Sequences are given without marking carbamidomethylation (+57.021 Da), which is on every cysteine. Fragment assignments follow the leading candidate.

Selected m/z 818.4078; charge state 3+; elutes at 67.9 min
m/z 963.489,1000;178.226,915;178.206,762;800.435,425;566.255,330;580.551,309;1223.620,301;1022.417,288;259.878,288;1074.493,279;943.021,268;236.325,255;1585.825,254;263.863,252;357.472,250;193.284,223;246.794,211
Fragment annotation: 800.435 (y7) | 963.489 (y8) | 1223.620 (y10) | 1074.493 (b9) | 566.255 (b10^2)
Leading candidate: VK[+114.0429]SGAWDESGVFIYTTSNHIK
Probability correct: 0.90
Modifications: a diglycine remnant of ubiquitin on K2 | Calculated monoisotopic mass: 2452.2023 Da | Bond coverage: 5 of 20 | Protein: Coatomer subunit alpha (COPA, P53621) | Observed mass: 2452.202 Da | Residues whose order the peaks leave open: V1-S9, F12-I13, T15-K21

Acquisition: Organism of origin: Homo sapiens. Recorded for this sample: strain: HEK293T; material: cells; genotype: mysterin ATPase mutant (K2426A/K2775A) overexpression; extract: K-ε-GG ubiquitin remnant peptide enrichment. The peptides result from digestion with trypsin. Fragmentation: HCD; instrument: Orbitrap Fusion Lumos.